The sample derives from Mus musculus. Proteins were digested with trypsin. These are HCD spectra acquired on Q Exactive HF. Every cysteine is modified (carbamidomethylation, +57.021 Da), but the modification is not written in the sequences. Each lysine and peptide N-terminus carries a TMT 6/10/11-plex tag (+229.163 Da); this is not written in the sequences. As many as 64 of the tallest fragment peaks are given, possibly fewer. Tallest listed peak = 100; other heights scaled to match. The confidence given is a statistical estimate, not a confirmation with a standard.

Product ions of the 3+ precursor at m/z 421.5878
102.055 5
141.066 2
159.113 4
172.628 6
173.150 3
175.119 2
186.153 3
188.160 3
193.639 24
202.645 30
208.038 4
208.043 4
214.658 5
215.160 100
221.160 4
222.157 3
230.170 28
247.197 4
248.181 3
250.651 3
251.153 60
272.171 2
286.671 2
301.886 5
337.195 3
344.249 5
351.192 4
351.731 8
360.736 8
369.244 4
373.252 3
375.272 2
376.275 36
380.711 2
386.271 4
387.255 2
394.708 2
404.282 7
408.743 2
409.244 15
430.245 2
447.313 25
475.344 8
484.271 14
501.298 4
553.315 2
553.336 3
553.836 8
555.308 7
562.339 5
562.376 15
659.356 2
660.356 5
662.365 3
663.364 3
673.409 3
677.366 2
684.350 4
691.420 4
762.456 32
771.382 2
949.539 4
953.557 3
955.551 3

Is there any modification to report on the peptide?
Yes, deamidation on N2.

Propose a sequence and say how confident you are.
1) RN[+0.9840]AESVK, 99%

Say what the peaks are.
ion	m/z
E immonium	102.055
b1^2	193.639
whole tag	230.170
b2^2	251.153
b3^2	286.671
b4^2	351.192
y1	376.275
b1	386.271
b5^2	394.708
y2	475.344
b2-17	484.271
b2	501.298
b3-17	555.308
y3	562.376
y4-18	673.409
b4-17	684.350
y4	691.420
y5	762.456
b5-17	771.382

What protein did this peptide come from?
Myosin-6 (Myh6, Q02566), residues 1834 to 1840; it is shared, with other genes numbering 1.

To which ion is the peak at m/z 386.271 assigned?
The peak at m/z 386.271 is assigned to b1, which represents the first residue (R), charge 1+.

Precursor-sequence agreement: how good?
From the calculated m/z, 421.5871, an error of +1.6 ppm follows.

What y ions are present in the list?
y1, y2, y3, y4 and y5.